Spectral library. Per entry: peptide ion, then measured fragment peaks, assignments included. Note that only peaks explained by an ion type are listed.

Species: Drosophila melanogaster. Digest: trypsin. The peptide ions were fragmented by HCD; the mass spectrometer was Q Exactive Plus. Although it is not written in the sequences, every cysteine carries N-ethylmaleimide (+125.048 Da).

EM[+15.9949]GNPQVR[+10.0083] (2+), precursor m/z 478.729
> Masse 102.057, Int. 0.04 <a_1>
> Masse 185.129, Int. 0.16 <y_1>
> Masse 213.087, Int. 0.08 <b_2-CH4SO>
> Masse 226.119, Int. 0.03 <int(PQ)>
> Masse 255.158, Int. 0.12 <y_4++>
> Masse 259.075, Int. 0.44 <b_2-H2O>
> Masse 277.086, Int. 0.05 <b_2>
> Masse 284.196, Int. 0.11 <y_2>
> Masse 316.097, Int. 0.07 <b_3-H2O>
> Masse 412.254, Int. 0.04 <y_3>
> Masse 430.140, Int. 0.08 <b_4-H2O>
> Masse 446.729, Int. 0.03 <precursor-CH4SO++>
> Masse 509.308, Int. 1.00 <y_4>
> Masse 623.351, Int. 0.05 <y_5>
> Masse 663.345, Int. 0.02 <y_6-NH3>
> Masse 680.372, Int. 0.43 <y_6>
Confidence in the match: 99%

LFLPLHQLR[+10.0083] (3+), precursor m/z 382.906
> Masse 86.097, Int. 1.00 <imm L/I>
> Masse 110.072, Int. 0.11 <imm H>
> Masse 120.081, Int. 0.50 <imm F>
> Masse 183.149, Int. 0.19 <int(LP-CO)>
> Masse 185.127, Int. 0.12 <y_1>
> Masse 211.144, Int. 0.13 <int(LP)>
> Masse 233.165, Int. 0.52 <a_2>
> Masse 242.149, Int. 0.03 <int(QL)>
> Masse 261.160, Int. 0.15 <b_2>
> Masse 282.168, Int. 0.22 <y_4++>
> Masse 298.211, Int. 0.04 <y_2>
> Masse 338.710, Int. 0.08 <y_5++>
> Masse 387.237, Int. 0.90 <y_6++>
> Masse 426.270, Int. 0.11 <y_3>
> Masse 443.779, Int. 0.26 <y_7++>
> Masse 517.312, Int. 0.03 <y_8++>
> Masse 563.329, Int. 0.29 <y_4>
> Masse 676.413, Int. 0.15 <y_5>
> Masse 773.466, Int. 0.32 <y_6>
Confidence in the match: 99%